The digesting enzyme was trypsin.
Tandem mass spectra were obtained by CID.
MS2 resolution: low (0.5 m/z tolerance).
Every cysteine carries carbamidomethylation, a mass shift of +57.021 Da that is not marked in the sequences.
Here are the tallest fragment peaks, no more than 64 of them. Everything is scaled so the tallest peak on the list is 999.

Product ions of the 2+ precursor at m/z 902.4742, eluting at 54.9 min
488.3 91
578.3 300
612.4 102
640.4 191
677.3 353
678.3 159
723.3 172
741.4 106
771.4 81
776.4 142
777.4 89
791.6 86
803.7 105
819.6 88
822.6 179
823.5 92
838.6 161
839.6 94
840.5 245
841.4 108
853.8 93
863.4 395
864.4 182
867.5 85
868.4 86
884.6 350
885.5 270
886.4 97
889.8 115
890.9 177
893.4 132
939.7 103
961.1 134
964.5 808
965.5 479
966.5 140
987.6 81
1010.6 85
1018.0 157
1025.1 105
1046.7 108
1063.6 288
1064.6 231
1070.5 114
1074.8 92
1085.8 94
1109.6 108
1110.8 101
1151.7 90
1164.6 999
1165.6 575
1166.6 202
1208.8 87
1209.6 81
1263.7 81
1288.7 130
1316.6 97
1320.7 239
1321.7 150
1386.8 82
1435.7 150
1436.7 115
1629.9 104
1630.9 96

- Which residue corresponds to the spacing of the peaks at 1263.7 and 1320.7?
  Peak-to-peak difference 57.0; matches glycine (G), residue mass 57.0.

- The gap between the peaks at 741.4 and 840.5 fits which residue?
  They sit 99.1 apart, and that matches valine (V) (residue mass 99.1).

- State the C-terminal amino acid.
  That is arginine (R).

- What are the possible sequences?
  VVGLDGVTVTSVVCGWR
Confidence in the match: firm
Alternative assignments: none in contention

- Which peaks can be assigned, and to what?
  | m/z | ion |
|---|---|
| 578.3 | y4 |
| 612.4 | a7 |
| 640.4 | b7 |
| 677.3 | y5 |
| 678.3 | y5 13C |
| 741.4 | b8 |
| 776.4 | y6 |
| 777.4 | y6 13C |
| 803.7 | y15(2+) |
| 822.6 | b9-18 |
| 823.5 | b9-18 13C |
| 840.5 | b9 |
| 841.4 | b9 13C |
| 863.4 | y7 |
| 864.4 | y7 13C |
| 893.4 | p-18(2+) |
| 964.5 | y8 |
| 965.5 | y8 13C |
| 1010.6 | b11-18 |
| 1063.6 | y9 |
| 1064.6 | y9 13C |
| 1109.6 | b12-18 |
| 1164.6 | y10 |
| 1165.6 | y10 13C |
| 1208.8 | b13-18 |
| 1209.6 | b13-18 13C |
| 1263.7 | y11 |
| 1320.7 | y12 |
| 1321.7 | y12 13C |
| 1386.8 | b14 |
| 1435.7 | y13 |
| 1436.7 | y13 13C |
| 1629.9 | b16 |
| 1630.9 | b16 13C |

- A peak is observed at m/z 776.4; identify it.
  At m/z 776.4 the ion is y6, which denotes the last 6 residues (VVCGWR), charge 1+.